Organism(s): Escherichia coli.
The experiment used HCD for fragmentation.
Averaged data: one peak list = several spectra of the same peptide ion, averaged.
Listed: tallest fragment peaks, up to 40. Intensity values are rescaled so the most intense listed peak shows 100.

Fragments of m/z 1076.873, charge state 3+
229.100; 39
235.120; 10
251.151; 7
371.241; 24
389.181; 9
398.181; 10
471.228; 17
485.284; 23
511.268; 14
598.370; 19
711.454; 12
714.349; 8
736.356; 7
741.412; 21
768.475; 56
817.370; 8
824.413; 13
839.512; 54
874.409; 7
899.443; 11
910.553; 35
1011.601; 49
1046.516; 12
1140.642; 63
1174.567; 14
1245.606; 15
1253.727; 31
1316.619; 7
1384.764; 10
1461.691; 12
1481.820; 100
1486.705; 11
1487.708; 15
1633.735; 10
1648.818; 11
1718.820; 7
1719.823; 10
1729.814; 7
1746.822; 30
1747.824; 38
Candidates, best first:
  YPHLPYQFQ(+0.98)ASEN(+0.98)GLPMIETAAGLLNPVR 0.98
Modifications: deamidation on Q9 and deamidation on N13
Molecular formula: C147H222N36O44S
Matched intensity: 74%
Cleavages seen: 16 of 28
Protein: Chaperone protein HscA (hscA, P0A6Z1)
Location: 100-128
Protein's organism: Escherichia coli
Order taken from the database: Y1-H3, P5-Q7, Q9-L15, P27-R29
Labelled peaks: int. PM 229.100 | int. PH 235.120 | int. HL 251.151 | y3+ 371.241 | int. PYQ 389.181 | b3+ 398.181 | int. PMIE 471.228 | y4+ 485.284 | b4+ 511.268 | y5+ 598.370 | y6+ 711.454 | y14++ 741.412 | y7+ 768.475 | y8+ 839.512 | b15++ 874.409 | b7+ 899.443 | y9+ 910.553 | y10+ 1011.601 | b8+ 1046.516 | y11+ 1140.642 | y12+ 1253.727 | y13+ 1384.764 | y14+ 1481.820